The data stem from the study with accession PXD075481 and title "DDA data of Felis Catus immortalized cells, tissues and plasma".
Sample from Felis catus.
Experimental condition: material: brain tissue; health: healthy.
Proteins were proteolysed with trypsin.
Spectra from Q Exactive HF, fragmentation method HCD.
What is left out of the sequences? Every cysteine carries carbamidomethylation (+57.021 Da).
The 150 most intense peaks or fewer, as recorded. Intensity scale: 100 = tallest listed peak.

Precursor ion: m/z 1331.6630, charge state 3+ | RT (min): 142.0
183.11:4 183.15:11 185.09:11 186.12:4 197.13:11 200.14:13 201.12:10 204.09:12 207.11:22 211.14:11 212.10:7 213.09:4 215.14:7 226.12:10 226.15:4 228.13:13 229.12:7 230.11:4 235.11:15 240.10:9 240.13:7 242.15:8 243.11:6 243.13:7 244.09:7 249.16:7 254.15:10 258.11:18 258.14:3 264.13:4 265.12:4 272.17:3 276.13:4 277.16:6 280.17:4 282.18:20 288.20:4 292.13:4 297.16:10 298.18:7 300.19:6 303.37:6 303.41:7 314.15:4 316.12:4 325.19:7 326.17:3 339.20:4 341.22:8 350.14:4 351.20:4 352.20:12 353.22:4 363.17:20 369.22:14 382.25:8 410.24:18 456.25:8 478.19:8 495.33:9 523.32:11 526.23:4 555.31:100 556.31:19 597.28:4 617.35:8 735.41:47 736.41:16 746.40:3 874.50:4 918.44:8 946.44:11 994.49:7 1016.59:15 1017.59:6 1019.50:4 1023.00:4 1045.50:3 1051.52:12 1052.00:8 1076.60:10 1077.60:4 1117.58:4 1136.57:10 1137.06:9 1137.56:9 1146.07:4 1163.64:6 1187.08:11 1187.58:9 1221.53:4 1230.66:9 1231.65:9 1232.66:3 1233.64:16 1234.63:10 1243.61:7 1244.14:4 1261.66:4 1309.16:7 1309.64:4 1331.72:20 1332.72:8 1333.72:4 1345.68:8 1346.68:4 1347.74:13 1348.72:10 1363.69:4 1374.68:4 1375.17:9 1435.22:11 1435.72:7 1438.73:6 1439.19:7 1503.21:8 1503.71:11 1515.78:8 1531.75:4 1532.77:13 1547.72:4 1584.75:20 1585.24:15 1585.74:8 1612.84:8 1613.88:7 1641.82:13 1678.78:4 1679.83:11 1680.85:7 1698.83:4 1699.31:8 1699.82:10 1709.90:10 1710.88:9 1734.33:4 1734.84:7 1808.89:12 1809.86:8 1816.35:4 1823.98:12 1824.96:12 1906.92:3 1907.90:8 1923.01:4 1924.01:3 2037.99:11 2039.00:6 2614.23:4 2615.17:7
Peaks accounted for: 272.17 (y2), 369.22 (y3), 555.31 (y4), 1136.57 (y11), 1233.64 (y12), 1023.00 (y19^2), 1051.52 (y20^2), 1187.08 (y23^2), 1243.61 (y24^2), 1309.16 (y25^2), 1374.68 (y26^2), 1438.73 (y27^2), 1503.21 (y28^2), 1584.75 (y29^2), 1698.83 (y31^2), 1734.33 (y32^2), 235.11 (b2), 363.17 (b3), 526.23 (b4), 352.20 (y3-NH3), 1345.68 (y13-NH3), 1234.63 (y24-H2O^2), 2614.23 (b23-NH3), 207.11 (a2), 226.12 (internal-GPA), 228.13 (internal-GLG), 242.15 (internal-LGA), 244.09 (internal-AGD), 325.19 (internal-GLGP), 339.20 (internal-LGPA), 350.14 (internal-YAD), 478.19 (internal-QYAD), 556.31 (y4 isotope), 1187.58 (y23^2 isotope), 1346.68 (y13-NH3 isotope), 1503.71 (y28^2 isotope), 1585.24 (y29^2 isotope), 1585.74 (y29^2 2nd isotope), 1734.84 (y32^2 isotope)
Top hit: SFQYADIYEQMMLTGLGPACPTREPPLGAAGDWPPR
Probability correct: 0.90
Mods: only the fixed ones
Molecular formula: C178H266N46O53S3
Matched intensity: 34%
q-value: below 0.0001
From protein: Microtubule associated protein 1A (MAP1A, A0ABI7Z5R3)
Order taken from the database: S1-F2, D6-I7, T14-L16, P18-E24, P26-D32, P35-R36